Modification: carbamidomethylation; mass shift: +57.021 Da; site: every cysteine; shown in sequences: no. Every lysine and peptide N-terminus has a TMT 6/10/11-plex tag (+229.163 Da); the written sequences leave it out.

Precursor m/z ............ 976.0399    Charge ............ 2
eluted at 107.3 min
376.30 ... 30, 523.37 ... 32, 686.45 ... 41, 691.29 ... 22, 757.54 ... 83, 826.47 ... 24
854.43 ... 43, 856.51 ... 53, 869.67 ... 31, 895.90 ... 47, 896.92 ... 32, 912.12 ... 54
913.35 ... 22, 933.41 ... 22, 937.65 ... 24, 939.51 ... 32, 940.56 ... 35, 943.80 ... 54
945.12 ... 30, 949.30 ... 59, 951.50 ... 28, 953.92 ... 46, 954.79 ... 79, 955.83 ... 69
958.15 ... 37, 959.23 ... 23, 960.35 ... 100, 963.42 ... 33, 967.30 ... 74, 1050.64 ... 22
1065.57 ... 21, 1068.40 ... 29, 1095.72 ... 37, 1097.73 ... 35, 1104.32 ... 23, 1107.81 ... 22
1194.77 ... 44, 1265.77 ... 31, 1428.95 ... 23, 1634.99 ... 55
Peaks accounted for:
376.30 y1
523.37 y2
686.45 y3
691.29 b4
757.54 y4
826.47 a5
854.43 b5
856.51 y5
967.30 parent-H2O^2
1095.72 b7
1097.73 y7
1194.77 b8
1265.77 b9
1428.95 b10
1634.99 y11
Matches: {"SPYNYLQVAYFK": "high"}
Molecular formula: C89[13C]8H141N17[15N]2O23
Calculated mass: 1950.0657 Da
Mass error: -0.2 ppm
Matched intensity: 39%
From protein: Prolyl 3-hydroxylase 1 (P3H1, Q32P28)
Location: 144-155
Taxon: Homo sapiens
Observed mass: 1950.065 Da
Order not shown by the fragments: P2-N4, L6-Q7

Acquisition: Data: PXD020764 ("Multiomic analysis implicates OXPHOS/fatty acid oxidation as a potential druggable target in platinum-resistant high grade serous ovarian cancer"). Sample species: Homo sapiens. Recorded for this sample: material: cells; health: high grade serous ovarian cancer; extract: acetyl-lysine peptide enrichment (acetylome); multiplexed conditions: cell line pairs (platinum-sensitive and resistant), carboplatin 8 h, 24 h or vehicle, plus bridge channel. Protein cleavage by trypsin. The fragmentation method was CID, and the measurements were made on Orbitrap Fusion. Fragment tolerance: 0.5 m/z.